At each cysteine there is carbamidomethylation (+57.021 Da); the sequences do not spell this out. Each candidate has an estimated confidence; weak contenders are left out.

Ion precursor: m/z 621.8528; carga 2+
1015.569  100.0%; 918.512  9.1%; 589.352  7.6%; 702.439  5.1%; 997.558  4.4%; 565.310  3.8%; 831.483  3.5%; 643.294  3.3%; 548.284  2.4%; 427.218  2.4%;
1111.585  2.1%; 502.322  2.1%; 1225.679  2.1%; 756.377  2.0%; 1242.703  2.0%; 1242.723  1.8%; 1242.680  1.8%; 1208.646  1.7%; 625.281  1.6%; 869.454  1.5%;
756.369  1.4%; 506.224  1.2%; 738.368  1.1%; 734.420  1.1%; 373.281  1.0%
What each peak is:
  373.281 y3 +IIK
  502.322 y4 +E
  589.352 y5 +S
  702.439 y6 +I
  831.483 y7 +E
  918.512 y8 +S
  1015.569 y9 +P
  565.310 y10++ +N
  997.558 y9-H2O
  427.218 PSEI internal
  643.294 PSEISE internal
Match: LNPSEISEIIK
Probability: 99%
Elemental formula: C55H95N13O19; Mass error: +3.5 ppm; Intensity explained: 86%; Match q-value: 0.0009; Precursor neutral mass: 1241.691 Da; Cleavage: one end was not made by the enzyme; Order not fixed by the main ion series: I9-K11

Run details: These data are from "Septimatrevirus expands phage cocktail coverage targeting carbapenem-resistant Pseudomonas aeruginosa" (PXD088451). Protease: trypsin. Which instrument? timsTOF HT.